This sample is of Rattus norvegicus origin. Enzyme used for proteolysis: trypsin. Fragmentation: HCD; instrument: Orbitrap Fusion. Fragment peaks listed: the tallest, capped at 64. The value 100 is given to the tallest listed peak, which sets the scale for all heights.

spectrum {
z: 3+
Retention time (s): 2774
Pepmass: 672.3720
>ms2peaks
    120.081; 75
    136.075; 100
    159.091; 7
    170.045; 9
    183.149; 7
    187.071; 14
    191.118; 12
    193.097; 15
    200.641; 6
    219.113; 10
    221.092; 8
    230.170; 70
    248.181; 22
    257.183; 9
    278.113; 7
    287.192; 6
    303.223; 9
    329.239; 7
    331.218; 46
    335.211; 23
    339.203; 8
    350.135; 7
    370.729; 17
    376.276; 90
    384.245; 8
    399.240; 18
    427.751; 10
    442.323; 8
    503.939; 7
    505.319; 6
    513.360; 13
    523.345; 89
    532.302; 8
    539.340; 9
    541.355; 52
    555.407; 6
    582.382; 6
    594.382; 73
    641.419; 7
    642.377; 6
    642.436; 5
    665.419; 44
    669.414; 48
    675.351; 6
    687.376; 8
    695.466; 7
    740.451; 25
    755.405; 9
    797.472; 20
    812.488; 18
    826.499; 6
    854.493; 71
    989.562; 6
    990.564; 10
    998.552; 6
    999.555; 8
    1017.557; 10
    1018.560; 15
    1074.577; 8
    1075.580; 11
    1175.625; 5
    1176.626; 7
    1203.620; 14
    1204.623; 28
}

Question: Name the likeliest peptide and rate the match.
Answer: (+229.16)-TPIQAGGYGEFAAFK(+229.16) 99%

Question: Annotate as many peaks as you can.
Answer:
imm F 120.08
imm Y 136.08
internal-GE 187.07
internal-FA-CO 191.12
internal-GY-CO 193.10
internal-FA 219.11
internal-GY 221.09
cleaved tag 230.17
internal-GGY 278.11
a1 303.22
b1 331.22
internal-PIQ 339.20
internal-YGE 350.14
y1 376.28
a3 513.36
y2 523.35
b3 541.36
y3 594.38
a4 641.42
y4 665.42
b4 669.41
b5 740.45
b6 797.47
y5 812.49
a7 826.50
b7 854.49
a8 989.56
y7 998.55
b8-H2O 999.56
b8 1017.56
b9 1074.58
b9+i 1075.58
a10 1175.63
a10+i 1176.63
b10 1203.62

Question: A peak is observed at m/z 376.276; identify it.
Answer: The ion at m/z 376.276 is y1, corresponding to the last residue (K), charge 1+.

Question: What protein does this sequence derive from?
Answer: non-specific serine/threonine protein kinase (Braf, A0ABK0LDY4), residues 823 to 837.

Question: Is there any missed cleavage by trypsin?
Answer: No.

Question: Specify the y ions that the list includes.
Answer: y1, y2, y3, y4, y5 and y7.